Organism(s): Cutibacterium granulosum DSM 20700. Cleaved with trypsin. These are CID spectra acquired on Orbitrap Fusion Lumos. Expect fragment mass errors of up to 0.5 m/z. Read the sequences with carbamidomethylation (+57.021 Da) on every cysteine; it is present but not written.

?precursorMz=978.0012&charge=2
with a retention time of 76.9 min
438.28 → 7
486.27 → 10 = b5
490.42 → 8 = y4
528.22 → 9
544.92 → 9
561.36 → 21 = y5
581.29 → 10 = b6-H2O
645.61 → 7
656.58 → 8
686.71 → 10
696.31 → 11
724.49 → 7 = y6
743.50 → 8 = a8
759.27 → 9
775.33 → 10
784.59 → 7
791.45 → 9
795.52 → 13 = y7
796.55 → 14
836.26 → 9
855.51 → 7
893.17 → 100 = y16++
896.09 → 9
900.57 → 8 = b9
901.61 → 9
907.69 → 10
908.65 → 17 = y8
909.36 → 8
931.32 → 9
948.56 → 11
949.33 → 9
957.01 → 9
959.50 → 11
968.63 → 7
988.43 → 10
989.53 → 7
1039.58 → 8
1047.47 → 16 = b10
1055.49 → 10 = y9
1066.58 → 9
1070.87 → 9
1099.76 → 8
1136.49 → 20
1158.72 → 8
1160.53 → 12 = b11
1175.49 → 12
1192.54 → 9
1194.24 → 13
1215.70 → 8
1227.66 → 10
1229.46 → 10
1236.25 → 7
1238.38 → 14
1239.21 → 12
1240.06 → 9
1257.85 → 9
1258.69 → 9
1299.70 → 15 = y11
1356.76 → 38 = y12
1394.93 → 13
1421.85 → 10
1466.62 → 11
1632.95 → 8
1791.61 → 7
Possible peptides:
#1 AVPMSLGDEFIAYATTLR	99%
Modified residues: none; Molecular formula: C88H139N21O27S; Theoretical neutral mass: 1953.9870 Da; Precursor error: +0.4 ppm; Matched intensity: 39%; Bonds covered: 10 of 17; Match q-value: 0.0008; From protein: Aspartate ammonia-lyase (aspA, U1EXG3); Position in protein: 106-123; Organism: Cutibacterium granulosum; Specificity: one end was not made by the enzyme